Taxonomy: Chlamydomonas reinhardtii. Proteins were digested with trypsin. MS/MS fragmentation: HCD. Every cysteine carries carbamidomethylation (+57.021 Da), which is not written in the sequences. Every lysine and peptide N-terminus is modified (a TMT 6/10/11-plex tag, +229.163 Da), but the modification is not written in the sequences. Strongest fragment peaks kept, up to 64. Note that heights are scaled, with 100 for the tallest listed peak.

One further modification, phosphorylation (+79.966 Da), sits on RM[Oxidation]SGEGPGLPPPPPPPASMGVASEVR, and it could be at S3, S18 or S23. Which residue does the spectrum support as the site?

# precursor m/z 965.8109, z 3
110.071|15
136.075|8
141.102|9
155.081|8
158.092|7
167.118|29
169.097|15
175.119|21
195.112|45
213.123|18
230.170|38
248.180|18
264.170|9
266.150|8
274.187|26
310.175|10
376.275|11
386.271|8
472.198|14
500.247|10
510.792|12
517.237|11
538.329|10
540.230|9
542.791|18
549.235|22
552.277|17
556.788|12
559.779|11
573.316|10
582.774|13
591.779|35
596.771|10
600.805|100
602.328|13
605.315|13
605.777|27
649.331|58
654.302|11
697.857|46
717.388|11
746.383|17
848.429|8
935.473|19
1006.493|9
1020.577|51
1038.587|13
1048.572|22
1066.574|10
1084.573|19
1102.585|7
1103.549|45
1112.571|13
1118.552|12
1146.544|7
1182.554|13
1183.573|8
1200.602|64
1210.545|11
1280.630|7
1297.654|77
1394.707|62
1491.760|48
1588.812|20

The site that agrees with y12++ at 600.805, y12 at 1200.602 and y13 at 1297.654 is S3 and not S18. The ion evidence from y12++ at 600.805, y12 at 1200.602 and y13 at 1297.654 matches a modified S3 and not a modification on S23. It sits on S3: RM[Oxidation]S[Phospho]GEGPGLPPPPPPPASMGVASEVR.

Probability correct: 99%
Identified fragments:
  600.805 y12++
  1297.654 y13
  1200.602 y12
  1394.707 y14
  649.331 y13++
  1491.760 y15
  697.857 y14++
  1103.549 y11
  195.112 internal-PP
  230.170 intact tag
  167.118 internal-PP-CO
  605.777 b9++
  274.187 y2
  549.235 b8++
  175.119 y1
  1588.812 y16
  746.383 y15++
  552.277 y11++
  169.097 internal-PA
  472.198 b6++
  602.328 b3-H3PO4
  605.315 b10-H3PO4++
  1112.571 b9-H3PO4
  1182.554 a9
  556.788 b9-H3PO4++
  1210.545 b9
  717.388 y7
  654.302 b10++
  500.247 b8-H3PO4++
  596.771 b9-H2O++
  540.230 b8-H2O++
  141.102 internal-PA-CO
  1006.493 y10
  1183.573 y12-NH3
  848.429 y8
  266.150 internal-PPA
  386.271 b1
  155.081 internal-GP
  1146.544 b9-CH4SO
  158.092 y1-NH3
  1280.630 y13-NH3